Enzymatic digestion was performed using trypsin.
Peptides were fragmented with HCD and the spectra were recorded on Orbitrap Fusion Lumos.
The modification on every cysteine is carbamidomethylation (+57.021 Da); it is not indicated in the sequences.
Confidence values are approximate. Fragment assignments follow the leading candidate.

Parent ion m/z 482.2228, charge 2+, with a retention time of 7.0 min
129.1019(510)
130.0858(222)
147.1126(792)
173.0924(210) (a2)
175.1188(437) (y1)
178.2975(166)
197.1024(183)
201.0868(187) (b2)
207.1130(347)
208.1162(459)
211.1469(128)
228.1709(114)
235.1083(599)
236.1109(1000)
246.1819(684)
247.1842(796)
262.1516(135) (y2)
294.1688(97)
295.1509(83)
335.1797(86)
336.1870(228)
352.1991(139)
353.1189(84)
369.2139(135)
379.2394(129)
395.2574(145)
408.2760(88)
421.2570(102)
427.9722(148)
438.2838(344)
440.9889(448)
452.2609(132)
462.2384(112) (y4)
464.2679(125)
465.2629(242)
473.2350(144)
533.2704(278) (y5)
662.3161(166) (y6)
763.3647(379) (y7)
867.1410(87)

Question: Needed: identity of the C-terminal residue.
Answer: It is arginine (R).

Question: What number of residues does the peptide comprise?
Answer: 9 residues.

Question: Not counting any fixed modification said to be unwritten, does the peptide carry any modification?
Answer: No.

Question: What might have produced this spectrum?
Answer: AETEAAESR 0.99

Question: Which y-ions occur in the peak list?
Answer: y1, y2, y4, y5, y6 and y7.

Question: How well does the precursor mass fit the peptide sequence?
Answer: +0.6 ppm, based on a calculated m/z of 482.2225.

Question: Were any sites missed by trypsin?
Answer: None were missed.

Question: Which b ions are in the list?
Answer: b2.